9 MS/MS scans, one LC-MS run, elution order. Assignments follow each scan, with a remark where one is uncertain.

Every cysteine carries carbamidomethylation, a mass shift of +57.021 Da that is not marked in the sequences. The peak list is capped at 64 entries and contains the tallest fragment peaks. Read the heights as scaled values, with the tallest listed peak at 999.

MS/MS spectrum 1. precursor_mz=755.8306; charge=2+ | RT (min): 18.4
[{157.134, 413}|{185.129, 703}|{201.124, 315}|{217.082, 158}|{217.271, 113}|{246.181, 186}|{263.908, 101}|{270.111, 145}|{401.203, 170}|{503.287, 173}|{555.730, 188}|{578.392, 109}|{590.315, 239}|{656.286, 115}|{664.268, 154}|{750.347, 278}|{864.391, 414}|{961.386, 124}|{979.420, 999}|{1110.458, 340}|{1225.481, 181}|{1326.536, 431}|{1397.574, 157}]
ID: IATDMN[+0.9840]NCSGAEVK, fairly confident
Precursor mass error: +1.8 ppm | Intensity explained: 81%
Peak identities:
* 157.13 = a2
* 185.13 = b2
* 217.08 = int(TD)
* 246.18 = y2
* 401.20 = b4
* 503.29 = y5
* 555.73 = y10++
* 590.32 = y6
* 750.35 = y7
* 864.39 = y8
* 979.42 = y9
* 1110.46 = y10
* 1225.48 = y11
* 1326.54 = y12
* 1397.57 = y13

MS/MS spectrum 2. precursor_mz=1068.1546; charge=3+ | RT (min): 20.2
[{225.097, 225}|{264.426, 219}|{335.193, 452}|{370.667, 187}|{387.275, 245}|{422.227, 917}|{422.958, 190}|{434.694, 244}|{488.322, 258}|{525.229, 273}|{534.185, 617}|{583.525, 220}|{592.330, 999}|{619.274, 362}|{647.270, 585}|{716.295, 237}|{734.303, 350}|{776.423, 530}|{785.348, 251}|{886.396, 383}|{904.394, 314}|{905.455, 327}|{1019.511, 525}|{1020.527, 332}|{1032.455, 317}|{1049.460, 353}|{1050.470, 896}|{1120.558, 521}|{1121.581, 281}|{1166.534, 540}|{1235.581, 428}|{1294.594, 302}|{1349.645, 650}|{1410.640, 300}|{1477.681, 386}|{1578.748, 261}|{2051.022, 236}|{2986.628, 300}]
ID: HSSSTTTTTYVQDTNTQNDTNENSSTIVR, confident
Precursor mass error: +3.9 ppm | Intensity explained: 45%
Peak identities:
* 225.10 = b2
* 387.28 = y3
* 488.32 = y4
* 525.23 = b10-H2O++
* 776.42 = y7
* 785.35 = b8-H2O
* 886.40 = b9-H2O
* 904.39 = b9
* 905.46 = y8
* 1019.51 = y9
* 1049.46 = b10-H2O
* 1120.56 = y10
* 1166.53 = b11
* 1235.58 = y11
* 1294.59 = b12
* 1349.65 = y12
* 1477.68 = y13
* 1578.75 = y14

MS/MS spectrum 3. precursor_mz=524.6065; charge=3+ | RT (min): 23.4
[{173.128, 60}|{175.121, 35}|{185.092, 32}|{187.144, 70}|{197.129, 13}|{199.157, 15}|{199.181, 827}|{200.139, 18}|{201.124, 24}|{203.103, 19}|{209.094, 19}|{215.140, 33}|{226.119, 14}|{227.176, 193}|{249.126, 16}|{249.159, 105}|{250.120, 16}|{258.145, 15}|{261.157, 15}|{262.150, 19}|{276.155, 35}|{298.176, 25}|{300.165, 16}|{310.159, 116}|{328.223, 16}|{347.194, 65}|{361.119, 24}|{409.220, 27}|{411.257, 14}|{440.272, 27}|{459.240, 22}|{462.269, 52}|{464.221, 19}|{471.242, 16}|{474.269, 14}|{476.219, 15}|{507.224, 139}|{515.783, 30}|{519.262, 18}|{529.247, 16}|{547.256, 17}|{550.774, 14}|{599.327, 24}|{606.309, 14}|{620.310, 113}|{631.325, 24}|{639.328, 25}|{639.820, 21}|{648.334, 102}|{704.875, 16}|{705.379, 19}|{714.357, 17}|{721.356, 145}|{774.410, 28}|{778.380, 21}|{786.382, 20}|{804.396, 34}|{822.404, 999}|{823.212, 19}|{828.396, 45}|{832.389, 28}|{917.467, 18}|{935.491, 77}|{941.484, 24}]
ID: YIK[+226.0776]INDHTVSR, tentative
Peak identities:
* 175.12 = y1
* 249.16 = a2
* 262.15 = y2
* 300.17 = y5++
* 462.27 = y4
* 471.24 = y8++
* 547.26 = b7-NH3++
* 599.33 = y5
* 606.31 = b8++
* 631.33 = b3
* 639.33 = y9-H2O++
* 639.82 = y9-NH3++
* 648.33 = y9++
* 704.88 = y10++
* 705.38 = y10++ M+1
* 714.36 = y6
* 828.40 = y7
* 941.48 = y8

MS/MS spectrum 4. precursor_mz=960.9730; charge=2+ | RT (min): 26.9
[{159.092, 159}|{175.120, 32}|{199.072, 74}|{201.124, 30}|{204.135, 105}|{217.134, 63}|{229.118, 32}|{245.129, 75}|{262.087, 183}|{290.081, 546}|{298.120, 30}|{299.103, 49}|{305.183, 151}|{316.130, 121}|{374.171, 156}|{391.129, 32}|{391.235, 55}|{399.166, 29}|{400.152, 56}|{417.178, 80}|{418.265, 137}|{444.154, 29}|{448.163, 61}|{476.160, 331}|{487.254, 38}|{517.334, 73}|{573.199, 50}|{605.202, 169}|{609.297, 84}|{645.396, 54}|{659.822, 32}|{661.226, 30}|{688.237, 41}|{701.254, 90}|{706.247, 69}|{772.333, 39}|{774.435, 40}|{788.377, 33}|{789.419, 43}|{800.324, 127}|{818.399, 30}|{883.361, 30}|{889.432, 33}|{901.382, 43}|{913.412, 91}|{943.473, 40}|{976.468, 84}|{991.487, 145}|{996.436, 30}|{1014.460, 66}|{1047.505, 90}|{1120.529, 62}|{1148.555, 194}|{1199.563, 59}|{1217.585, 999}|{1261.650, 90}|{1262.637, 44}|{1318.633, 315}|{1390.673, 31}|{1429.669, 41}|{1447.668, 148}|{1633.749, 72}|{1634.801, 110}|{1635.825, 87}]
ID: SAQPFEITASTNNEGNLK, fairly confident
Precursor mass error: +4.7 ppm | Intensity explained: 10%
Peak identities:
* 788.38 = y7
* 889.43 = y8
* 976.47 = y9
* 1047.51 = y10
* 1148.56 = y11
* 1261.65 = y12
* 1390.67 = y13
* 1634.80 = y15

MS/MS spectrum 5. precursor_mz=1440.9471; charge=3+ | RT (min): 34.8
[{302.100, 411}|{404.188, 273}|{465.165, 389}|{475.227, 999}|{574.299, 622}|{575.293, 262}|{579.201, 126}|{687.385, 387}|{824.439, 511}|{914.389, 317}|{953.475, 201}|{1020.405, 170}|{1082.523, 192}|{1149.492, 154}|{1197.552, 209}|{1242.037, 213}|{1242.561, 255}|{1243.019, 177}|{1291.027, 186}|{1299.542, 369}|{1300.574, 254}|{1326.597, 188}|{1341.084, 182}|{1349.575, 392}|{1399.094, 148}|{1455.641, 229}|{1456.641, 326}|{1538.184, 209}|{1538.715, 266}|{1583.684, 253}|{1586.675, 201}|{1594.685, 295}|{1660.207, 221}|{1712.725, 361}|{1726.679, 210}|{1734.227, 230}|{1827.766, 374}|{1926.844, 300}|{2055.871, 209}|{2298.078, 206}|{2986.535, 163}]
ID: YLN[+0.9840]GEYNFMNYDVVDNANEQVDEQEEDEEHLVANDR, leaning; YLNGEYN[+0.9840]FMNYDVVDNANEQVDEQEEDEEHLVANDR, doubtful; YLNGEYNFMNYDVVDNANEQVDEQEEDEEHLVANDR picked at isotope +1, doubtful
Peak identities for the leading candidate:
* 302.10 = int(N[+0.9840]GE)
* 404.19 = y3
* 465.17 = int(N[+0.9840]GEY)
* 475.23 = y4
* 574.30 = y5
* 687.39 = y6
* 824.44 = y7
* 914.39 = y15++
* 953.48 = y8
* 1082.52 = y9
* 1149.49 = y19++
* 1197.55 = y10
* 1242.04 = y21++
* 1291.03 = y22-NH3++
* 1299.54 = y22++
* 1326.60 = y11
* 1455.64 = y12
* 1456.64 = y12 M+1
* 1583.68 = y13
* 1594.69 = y27++
* 1660.21 = y28++
* 1712.73 = y14
* 1827.77 = y15
* 1926.84 = y16

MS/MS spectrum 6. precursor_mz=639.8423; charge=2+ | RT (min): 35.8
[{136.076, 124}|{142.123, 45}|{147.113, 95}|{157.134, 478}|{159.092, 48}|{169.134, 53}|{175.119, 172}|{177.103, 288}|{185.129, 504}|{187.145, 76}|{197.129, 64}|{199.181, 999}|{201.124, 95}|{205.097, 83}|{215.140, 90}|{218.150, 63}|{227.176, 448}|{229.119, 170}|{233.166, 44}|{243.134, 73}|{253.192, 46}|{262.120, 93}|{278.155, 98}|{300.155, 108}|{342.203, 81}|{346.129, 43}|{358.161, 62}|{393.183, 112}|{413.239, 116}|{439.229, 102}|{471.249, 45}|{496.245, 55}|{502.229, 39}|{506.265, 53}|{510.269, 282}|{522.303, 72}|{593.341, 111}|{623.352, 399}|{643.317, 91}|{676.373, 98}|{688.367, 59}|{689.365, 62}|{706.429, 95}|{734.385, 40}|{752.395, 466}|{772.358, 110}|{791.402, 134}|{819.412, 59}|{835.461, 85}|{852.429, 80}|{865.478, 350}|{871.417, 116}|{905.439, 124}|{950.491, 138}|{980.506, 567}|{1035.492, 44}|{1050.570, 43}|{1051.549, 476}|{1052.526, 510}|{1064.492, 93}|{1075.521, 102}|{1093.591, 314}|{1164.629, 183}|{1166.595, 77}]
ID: IIFNN[+0.9840]GLIDMK, confident
Precursor mass error: +0.8 ppm | Intensity explained: 28%
Peak identities:
* 147.11 = y1
* 199.18 = a2
* 227.18 = b2
* 278.16 = y2
* 342.20 = int(LID)
* 393.18 = y3
* 506.27 = y4
* 643.32 = b6-NH3
* 676.37 = y6
* 791.40 = y7
* 905.44 = y8
* 1035.49 = y9-NH3
* 1052.53 = y9

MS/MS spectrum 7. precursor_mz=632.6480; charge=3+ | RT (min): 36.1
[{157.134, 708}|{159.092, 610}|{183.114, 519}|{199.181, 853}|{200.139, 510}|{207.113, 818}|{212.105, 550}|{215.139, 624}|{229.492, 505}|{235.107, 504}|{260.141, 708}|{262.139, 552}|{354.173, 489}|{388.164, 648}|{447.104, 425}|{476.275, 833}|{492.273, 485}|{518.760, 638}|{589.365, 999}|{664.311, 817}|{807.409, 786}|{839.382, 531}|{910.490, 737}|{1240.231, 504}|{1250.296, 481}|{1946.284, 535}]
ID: YSHLYSSFSSFITLDK picked at isotope +1, fairly confident
Intensity explained: 28%
Peak identities:
* 262.14 = y2
* 388.16 = b3
* 476.28 = y4
* 589.37 = y5
* 664.31 = b5
* 910.49 = y8

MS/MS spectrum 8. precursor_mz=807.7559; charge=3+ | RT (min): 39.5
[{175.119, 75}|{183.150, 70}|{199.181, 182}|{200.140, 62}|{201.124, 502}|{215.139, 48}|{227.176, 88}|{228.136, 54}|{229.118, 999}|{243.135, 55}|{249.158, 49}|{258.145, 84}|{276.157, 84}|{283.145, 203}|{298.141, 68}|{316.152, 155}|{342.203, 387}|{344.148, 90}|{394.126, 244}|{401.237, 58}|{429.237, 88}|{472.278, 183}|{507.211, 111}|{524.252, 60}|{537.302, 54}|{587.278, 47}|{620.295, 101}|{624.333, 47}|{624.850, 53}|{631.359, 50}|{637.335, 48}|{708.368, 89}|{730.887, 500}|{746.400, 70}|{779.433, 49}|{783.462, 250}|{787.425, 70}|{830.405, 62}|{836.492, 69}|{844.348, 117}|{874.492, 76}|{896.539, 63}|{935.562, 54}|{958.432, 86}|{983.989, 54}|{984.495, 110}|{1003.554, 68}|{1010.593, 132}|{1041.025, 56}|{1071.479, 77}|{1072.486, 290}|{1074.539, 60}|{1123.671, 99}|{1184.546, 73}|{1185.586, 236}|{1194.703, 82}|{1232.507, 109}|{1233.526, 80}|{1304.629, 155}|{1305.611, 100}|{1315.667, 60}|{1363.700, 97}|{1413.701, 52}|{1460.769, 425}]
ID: VELIDDYLPN[+0.9840]NFIKDEIIEK, fairly confident; VELIDDYLPNN[+0.9840]FIKDEIIEK, doubtful
The fragments leave the site open.
Precursor mass error: +4.0 ppm | Intensity explained: 54%
Peak identities for the leading candidate:
* 199.18 = int(LI-CO)
* 201.12 = a2
* 215.14 = int(EL-CO)
* 227.18 = int(LI)
* 229.12 = b2
* 243.14 = int(EL)
* 258.15 = y2-H2O
* 276.16 = y2
* 342.20 = b3
* 344.15 = int(IDD)
* 394.13 = int(DDY)
* 429.24 = y7-NH3++
* 507.21 = int(IDDY)
* 624.85 = y10++
* 631.36 = y5
* 730.89 = y12++
* 746.40 = y6
* 787.43 = y13++
* 830.41 = b7-H2O
* 874.49 = y7
* 983.99 = y16++
* 984.50 = y16++ M+1
* 1363.70 = y11
* 1460.77 = y12

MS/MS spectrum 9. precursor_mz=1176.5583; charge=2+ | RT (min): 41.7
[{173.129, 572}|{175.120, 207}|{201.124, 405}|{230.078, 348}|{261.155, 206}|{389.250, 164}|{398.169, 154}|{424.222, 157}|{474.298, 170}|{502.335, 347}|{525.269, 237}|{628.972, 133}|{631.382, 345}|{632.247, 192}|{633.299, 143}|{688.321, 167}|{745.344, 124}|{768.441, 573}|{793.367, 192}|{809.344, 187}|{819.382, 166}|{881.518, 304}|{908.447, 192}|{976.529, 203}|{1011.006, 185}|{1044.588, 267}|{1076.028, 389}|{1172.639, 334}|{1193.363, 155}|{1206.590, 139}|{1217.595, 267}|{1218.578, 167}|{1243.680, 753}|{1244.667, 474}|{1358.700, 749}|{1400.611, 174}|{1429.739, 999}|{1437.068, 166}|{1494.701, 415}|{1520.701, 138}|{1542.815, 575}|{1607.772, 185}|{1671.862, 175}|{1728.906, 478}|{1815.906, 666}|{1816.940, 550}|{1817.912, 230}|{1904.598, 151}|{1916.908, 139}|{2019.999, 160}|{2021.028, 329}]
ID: NN[+0.9840]VSSEIINYGIIDMYTYNK, leaning; N[+0.9840]NVSSEIINYGIIDMYTYNK, doubtful
The fragments leave the site open.
Peak identities for the leading candidate:
* 230.08 = b2
* 261.16 = y2
* 398.17 = b4-H2O
* 424.22 = y3
* 525.27 = y4
* 632.25 = b6
* 688.32 = y5
* 745.34 = b7
* 819.38 = y6
* 1217.60 = y10
* 1494.70 = y12
* 1607.77 = y13

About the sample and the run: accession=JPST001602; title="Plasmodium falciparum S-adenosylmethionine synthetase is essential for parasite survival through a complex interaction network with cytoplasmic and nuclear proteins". The sample: organism: Plasmodium falciparum; strain: NF54; extract: streptavidin pull-down of biotinylated proteins; method: nanoLC-MS/MS Orbitrap Exploris 480 DDA positive mode. Proteolysis: trypsin. Fragmentation was done with HCD.